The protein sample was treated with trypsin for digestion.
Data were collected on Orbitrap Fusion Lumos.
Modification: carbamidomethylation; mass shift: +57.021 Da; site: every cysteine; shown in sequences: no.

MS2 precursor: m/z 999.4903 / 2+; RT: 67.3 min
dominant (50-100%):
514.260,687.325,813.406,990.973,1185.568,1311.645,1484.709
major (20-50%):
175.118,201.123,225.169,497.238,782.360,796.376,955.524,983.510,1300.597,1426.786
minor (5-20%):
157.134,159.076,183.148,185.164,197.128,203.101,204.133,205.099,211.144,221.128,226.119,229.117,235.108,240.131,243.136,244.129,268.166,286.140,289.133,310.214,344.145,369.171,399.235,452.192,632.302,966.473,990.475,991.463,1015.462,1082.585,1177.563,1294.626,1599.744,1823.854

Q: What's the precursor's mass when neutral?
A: In daltons, 1996.966, from (m/z − 1.00728) × 2.

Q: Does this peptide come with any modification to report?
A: None to report.

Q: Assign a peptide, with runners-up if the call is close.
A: RLEDLADAVVNDFAYMR 99%

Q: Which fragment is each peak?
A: y1 (175.118) | DL-CO internal (201.123) | DL internal (229.117) | AY internal (235.108) | DAV internal (286.140) | y2-NH3 (289.133) | b3 (399.235) | y3-NH3 (452.192) | b4-NH3 (497.238) | b4 (514.260) | y5 (687.325) | b7-NH3 (796.376) | b7 (813.406) | b9 (983.510) | p-H2O++ (990.475) | p-NH3++ (990.973) | y8 (1015.462) | b10 (1082.585) | y10 (1185.568) | b12-NH3 (1294.626) | y11 (1300.597) | b12 (1311.645) | y13 (1484.709) | y14 (1599.744) | b16 (1823.854)